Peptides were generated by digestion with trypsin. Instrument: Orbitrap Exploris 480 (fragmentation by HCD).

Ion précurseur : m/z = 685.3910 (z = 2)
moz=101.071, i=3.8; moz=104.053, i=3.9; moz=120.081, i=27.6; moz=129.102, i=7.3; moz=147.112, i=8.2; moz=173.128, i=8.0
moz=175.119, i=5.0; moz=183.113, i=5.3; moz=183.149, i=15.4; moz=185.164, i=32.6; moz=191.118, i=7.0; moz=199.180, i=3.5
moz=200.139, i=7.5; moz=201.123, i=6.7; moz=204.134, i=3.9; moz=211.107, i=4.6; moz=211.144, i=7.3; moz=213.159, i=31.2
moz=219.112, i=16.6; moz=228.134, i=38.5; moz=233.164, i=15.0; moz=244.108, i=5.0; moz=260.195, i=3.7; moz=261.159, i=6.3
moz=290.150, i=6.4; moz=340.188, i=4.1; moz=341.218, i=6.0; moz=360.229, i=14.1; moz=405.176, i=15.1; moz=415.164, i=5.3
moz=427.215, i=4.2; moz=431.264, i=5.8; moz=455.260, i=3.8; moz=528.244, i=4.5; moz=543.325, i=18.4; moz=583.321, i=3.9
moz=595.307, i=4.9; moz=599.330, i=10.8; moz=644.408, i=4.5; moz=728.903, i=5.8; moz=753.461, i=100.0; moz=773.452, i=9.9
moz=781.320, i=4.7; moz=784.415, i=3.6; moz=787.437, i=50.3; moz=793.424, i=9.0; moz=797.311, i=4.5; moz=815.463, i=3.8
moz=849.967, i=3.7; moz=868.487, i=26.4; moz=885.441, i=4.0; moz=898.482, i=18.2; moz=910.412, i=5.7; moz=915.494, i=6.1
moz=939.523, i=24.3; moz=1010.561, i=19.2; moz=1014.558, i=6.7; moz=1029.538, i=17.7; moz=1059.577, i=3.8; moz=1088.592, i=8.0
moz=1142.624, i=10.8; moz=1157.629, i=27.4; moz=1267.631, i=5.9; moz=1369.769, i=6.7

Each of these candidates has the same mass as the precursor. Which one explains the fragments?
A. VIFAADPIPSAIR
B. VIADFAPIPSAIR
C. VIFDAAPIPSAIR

Answer: A
Matches among the b and y ions: 10 for A, 5 for B and 7 for C.

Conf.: probable
Fragment ions:
F immonium	120.08
y1	175.12
int(PI-CO)	183.15
a2	185.16
int(FA-CO)	191.12
int(PI)	211.14
b2	213.16
int(FA)	219.11
int(IF-CO)	233.16
int(IF)	261.16
int(FAA)	290.15
b3	360.23
int(FAAD)	405.18
b4	431.26
y5	543.33
y7	753.46
y8	868.49
y9	939.52
y10	1010.56
y11	1157.63
Likely co-fragmented peptide: INLNQPMADILK, charge 2, m/z 685.38; its peaks: y1 147.11, b2 228.13, y2 260.20, b3 341.22, b4 455.26, b5 583.32, y7 787.44, y8 915.49, y9 1029.54, y10 1142.62